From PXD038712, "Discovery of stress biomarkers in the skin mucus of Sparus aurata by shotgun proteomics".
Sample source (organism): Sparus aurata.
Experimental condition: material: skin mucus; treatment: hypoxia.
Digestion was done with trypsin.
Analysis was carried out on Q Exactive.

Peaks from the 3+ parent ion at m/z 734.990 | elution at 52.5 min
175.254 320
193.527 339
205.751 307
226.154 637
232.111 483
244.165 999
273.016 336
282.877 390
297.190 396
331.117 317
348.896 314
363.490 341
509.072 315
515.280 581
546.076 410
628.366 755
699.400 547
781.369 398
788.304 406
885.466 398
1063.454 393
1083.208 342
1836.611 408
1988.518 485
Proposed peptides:
1. KPAPEEEM(ox)DDC(cam)DAALAAEPK - probable
Formula: C90H143N23O37S2; Theoretical neutral mass: 2201.9457 Da; From protein: Eukaryotic translation elongation factor 1 gamma (EEF1G, A0A671VRW6); Protein's organism: Sparus aurata; Order not fixed by the main ion series: K1-P2, P4-E7, M8-C11, D12-A13, A16-E18, P19-K20
Explained peaks:
y(2): 244.165
y(5): 515.280
y(6): 628.366
y(7): 699.400
y(9): 885.466
b(2): 226.154
b(3): 297.190
b(7): 781.369
b(14)^2: 788.304